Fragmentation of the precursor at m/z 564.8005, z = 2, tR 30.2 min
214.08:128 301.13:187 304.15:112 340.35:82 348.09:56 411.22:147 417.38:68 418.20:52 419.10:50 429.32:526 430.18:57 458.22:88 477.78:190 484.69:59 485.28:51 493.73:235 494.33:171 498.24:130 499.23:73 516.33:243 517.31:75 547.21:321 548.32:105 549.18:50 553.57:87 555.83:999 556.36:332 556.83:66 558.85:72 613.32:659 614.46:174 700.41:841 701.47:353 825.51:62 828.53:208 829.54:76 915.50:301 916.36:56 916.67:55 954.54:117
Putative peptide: AAASQSPVLER [firm]
Modified residues: none; Elemental formula: C47H81N15O17; Theoretical neutral mass: 1127.5935 Da; Matched intensity: 73%; Backbone bonds with an ion: 8 of 10; Protein: Histidine kinase/HSP90-like ATPase domain-containing protein (AB1Y20_002618, A0AB34JB56); Location: 559-569; Organism: Prymnesium parvum; Observed mass: 1127.586 Da
Interpreted peaks:
214.08	b3
301.13	b4
304.15	y2
411.22	b5-H2O
417.38	y3
429.32	b5
430.18	b5 M+1
458.22	y8++
493.73	y9++
498.24	b6-H2O
516.33	y4
517.31	y4 M+1
555.83	p-H2O++
613.32	y5 or b7
700.41	y6
701.47	y6 M+1
825.51	b9
828.53	y7
829.54	y7 M+1
915.50	y8
916.36	y8 M+1
954.54	b10

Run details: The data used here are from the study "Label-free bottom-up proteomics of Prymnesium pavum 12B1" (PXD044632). Origin (species): Prymnesium parvum. Recorded for this sample: strain: 12B1; material: lyophilized cell pellet; extract: tryptic peptides (urea/SDS lysate). Peptides were produced with trypsin as the protease. Fragment spectra were generated by CID and measured on Orbitrap Fusion. Low-resolution MS/MS; allow 0.5 m/z on fragment masses.